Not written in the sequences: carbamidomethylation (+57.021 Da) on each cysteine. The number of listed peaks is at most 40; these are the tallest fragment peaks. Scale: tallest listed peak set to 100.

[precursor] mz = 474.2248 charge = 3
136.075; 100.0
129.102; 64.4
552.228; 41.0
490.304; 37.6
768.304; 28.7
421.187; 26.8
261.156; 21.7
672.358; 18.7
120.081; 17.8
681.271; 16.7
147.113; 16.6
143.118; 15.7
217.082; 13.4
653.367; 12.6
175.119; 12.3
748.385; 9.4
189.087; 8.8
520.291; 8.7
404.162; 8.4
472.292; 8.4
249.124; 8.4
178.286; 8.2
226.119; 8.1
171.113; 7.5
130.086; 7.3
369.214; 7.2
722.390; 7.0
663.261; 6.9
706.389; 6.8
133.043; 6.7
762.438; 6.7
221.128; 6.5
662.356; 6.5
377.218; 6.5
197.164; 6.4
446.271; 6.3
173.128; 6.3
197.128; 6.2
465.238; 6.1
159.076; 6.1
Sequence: KTFLYSEMCNK, 99%
Modified residues: only the fixed ones | Chemical formula: C62H97N15O19S2 | Precursor error: -0.1 ppm | Intensity explained: 76% | Stretches of unproven order: K1-F3
Marked peaks: 147.113 = y(1) | 261.156 = y(2) | 421.187 = y(3) | 552.228 = y(4) | 681.271 = y(5) | 768.304 = y(6) | 377.218 = b(3) | 490.304 = b(4) | 653.367 = b(5) | 129.102 = y(1)-H2O | 130.086 = y(1)-NH3 | 404.162 = y(3)-NH3 | 663.261 = y(5)-H2O | 472.292 = b(4)-H2O | 722.390 = b(6)-H2O | 189.087 = int SE-CO | 217.082 = int SE | 221.128 = int TF-CO | 249.124 = int TF | 120.081 = imm(F) | 133.043 = imm(C(cam)) | 136.075 = imm(Y)

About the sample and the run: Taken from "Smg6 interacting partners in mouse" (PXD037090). Sample origin: Mus musculus. Sample details: material: chromatoid body from testis; genotype: control (Smg6 floxed, Ngn3-Cre negative); extract: DDX4 immunoprecipitation (chromatoid body isolation). The digestion used trypsin. Spectra were acquired by HCD fragmentation; the instrument was LTQ Orbitrap Elite.